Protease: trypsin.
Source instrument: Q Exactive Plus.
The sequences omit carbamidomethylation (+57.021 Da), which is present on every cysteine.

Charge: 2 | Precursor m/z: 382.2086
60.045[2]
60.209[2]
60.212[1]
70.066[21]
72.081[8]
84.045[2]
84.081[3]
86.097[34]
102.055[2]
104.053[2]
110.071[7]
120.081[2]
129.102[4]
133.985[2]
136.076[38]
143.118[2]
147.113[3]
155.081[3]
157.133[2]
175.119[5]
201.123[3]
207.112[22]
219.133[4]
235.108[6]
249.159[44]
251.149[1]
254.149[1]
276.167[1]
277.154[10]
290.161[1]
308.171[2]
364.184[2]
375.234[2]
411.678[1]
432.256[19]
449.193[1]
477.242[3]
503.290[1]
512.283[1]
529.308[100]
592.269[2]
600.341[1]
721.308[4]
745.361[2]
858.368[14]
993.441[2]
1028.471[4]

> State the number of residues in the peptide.
Its length is 7 residues.

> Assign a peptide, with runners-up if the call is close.
YAPGVTR - confident, 99%

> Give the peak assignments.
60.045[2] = ?
60.209[2] = ?
60.212[1] = ?
70.066[21] = immonium P
72.081[8] = immonium V
84.045[2] = ?
84.081[3] = ?
86.097[34] = ?
102.055[2] = ?
104.053[2] = ?
110.071[7] = ?
120.081[2] = ?
129.102[4] = ?
133.985[2] = ?
136.076[38] = immonium Y
143.118[2] = ?
147.113[3] = ?
155.081[3] = int(PG)
157.133[2] = ?
175.119[5] = y1+
201.123[3] = int(VT)
207.112[22] = a2+
219.133[4] = ?
235.108[6] = b2+
249.159[44] = ?
251.149[1] = ?
254.149[1] = int(PGV)
276.167[1] = y2+
277.154[10] = ?
290.161[1] = ?
308.171[2] = ?
364.184[2] = ?
375.234[2] = y3+
411.678[1] = ?
432.256[19] = y4+
449.193[1] = ?
477.242[3] = ?
503.290[1] = ?
512.283[1] = y5-NH3+
529.308[100] = y5+
592.269[2] = ?
600.341[1] = y6+
721.308[4] = ?
745.361[2] = ?
858.368[14] = ?
993.441[2] = ?
1028.471[4] = ?

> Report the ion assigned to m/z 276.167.
The ion y2+ gives the peak at m/z 276.167; it corresponds to the last 2 residues (TR), charge 1+.

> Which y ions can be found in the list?
y1, y2, y3, y4, y5 and y6.

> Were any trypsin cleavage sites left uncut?
Missed cleavages: none.

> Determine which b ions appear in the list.
b2.